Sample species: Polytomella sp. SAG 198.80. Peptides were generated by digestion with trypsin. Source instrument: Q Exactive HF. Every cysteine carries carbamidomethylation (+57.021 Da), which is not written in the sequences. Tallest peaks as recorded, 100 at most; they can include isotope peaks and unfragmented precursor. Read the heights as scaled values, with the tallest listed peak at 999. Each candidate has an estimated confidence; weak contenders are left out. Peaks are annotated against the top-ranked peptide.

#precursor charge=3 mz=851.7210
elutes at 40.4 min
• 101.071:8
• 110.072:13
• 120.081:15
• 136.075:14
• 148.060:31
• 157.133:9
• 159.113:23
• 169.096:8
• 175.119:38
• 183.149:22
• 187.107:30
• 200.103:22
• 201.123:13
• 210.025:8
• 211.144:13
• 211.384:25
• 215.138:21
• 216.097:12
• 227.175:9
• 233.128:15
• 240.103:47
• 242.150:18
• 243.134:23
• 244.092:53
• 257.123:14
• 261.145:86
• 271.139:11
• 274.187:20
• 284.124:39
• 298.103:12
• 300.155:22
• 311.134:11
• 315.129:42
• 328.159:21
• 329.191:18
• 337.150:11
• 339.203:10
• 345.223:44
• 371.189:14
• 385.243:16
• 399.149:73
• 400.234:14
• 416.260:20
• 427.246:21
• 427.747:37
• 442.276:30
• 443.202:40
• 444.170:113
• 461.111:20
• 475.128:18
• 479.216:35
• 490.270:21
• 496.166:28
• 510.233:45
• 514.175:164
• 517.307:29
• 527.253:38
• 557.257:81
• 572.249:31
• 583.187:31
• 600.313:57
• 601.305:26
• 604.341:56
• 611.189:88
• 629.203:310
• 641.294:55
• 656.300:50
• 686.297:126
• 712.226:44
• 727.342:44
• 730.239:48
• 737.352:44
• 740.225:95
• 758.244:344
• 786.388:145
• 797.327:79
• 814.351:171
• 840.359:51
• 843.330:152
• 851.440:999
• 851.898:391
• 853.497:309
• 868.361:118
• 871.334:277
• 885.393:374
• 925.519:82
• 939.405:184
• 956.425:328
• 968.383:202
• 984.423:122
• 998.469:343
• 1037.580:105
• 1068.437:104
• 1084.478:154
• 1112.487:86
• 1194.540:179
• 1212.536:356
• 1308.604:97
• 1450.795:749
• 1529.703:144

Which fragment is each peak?
148.060: y1, 261.145: y2, 244.092: b2, 315.129: b3, 444.170: b4, 557.257: b5, 686.297: b6, 814.351: b7, 885.393: b8, 956.425: b9, 1084.478: b10, 1212.536: b11, 243.134: y2-H2O, 298.103: b3-NH3, 797.327: b7-NH3, 868.361: b8-NH3, 939.405: b9-NH3, 1194.540: b11-H2O, 216.097: a2, 271.139: int QAA, 284.124: int PAD, 328.159: int AQQ, 339.203: int QPL, 371.189: int LEQ, 399.149: int PADD, 461.111: int DDDD, 475.128: int DDDE, 514.175: int PADDD, 629.203: int PADDDD, 101.071: imm(Q)

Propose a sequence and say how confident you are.
* NEAELEQAAQQPLPADDDDELLE (high)

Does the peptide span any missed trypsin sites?
No missed cleavages.

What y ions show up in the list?
y1 and y2.